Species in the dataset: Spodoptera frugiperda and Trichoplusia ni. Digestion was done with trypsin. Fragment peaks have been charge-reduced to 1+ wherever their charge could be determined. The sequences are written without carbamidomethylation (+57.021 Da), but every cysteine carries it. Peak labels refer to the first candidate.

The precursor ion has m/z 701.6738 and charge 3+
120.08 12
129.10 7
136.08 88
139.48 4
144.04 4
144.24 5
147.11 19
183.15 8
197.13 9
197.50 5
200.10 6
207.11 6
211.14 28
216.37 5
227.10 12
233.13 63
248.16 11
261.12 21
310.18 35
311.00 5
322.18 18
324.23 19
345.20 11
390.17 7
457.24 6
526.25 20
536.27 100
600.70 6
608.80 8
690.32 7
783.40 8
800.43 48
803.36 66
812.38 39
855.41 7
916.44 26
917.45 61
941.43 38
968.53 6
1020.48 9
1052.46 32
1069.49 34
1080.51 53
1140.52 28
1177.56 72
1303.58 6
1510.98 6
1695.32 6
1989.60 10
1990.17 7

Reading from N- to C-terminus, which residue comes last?
It is lysine (K).

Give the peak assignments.
imm(F) at 120.08, y1-H2O at 129.10, imm(Y) at 136.08, y1 at 147.11, a2 at 183.15, int AQ at 200.10, b2 at 211.14, int EP at 227.10, y2 at 310.18, b3 at 324.23, int PEY at 390.17, y8-H2O++ at 526.25, y4 at 536.27, b7-NH3 at 783.40, b7 at 800.43, y6 at 812.38, y7 at 941.43, y8-NH3 at 1052.46, y8 at 1069.49, y9 at 1140.52, y10 at 1303.58

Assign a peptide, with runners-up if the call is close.
#1 PLIFSNQYAQEFEPEYK	firm, 99%